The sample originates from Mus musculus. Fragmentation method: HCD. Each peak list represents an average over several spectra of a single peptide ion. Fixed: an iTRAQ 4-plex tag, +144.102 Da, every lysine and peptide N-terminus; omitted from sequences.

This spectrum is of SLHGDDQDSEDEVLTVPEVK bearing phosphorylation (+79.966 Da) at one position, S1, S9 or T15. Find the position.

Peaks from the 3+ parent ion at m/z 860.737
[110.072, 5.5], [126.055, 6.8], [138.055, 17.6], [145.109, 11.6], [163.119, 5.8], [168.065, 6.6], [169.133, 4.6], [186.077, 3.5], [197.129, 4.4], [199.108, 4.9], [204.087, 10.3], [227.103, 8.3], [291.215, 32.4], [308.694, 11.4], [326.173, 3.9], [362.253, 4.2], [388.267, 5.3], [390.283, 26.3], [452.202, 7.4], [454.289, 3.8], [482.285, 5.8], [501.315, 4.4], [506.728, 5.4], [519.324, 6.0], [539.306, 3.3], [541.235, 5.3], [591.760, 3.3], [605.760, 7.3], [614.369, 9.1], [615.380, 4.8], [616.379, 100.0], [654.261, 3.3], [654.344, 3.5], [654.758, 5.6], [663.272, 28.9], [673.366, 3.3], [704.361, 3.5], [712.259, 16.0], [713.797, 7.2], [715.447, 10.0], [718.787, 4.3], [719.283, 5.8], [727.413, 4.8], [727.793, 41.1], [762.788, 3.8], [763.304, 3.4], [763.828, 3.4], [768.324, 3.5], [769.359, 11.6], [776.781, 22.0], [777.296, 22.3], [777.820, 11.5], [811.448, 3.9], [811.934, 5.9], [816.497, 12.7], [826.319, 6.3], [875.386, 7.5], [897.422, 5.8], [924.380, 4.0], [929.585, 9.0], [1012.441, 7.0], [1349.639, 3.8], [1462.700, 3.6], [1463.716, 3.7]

The modified residue is S9: SLHGDDQDS[Phospho]EDEVLTVPEVK. The observation of b11^2+ at 712.259, b12^2+ at 776.781 and y6 at 816.497 is consistent with S9 and inconsistent with T15. The site that agrees with b3 at 482.285, b6 at 769.359 and b8 at 1012.441 is S9 and not S1.

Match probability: 0.99
Peak labels: 110.07 Imm-H, 145.11 tag ion, 169.13 int(VP-CO), 197.13 int(VP), 199.11 int(PE-CO), 227.10 int(PE), 291.22 y1, 308.69 y4^2+, 326.17 int(VPE), 390.28 y2, 454.29 a3, 482.29 b3, 501.32 y3-H2O, 506.73 b8^2+, 519.32 y3, 539.31 b4, 541.24 b9-H3PO4^2+, 605.76 b10-H3PO4^2+, 616.38 y4, 663.27 b11-H3PO4^2+, 712.26 b11^2+, 715.45 y5, 727.79 b12-H3PO4^2+, 769.36 b6, 776.78 b12^2+, 777.30 b12^2+ 13C, 816.50 y6, 826.32 b13^2+, 897.42 b7, 924.38 b15-H2O^2+, 929.59 y7, 1012.44 b8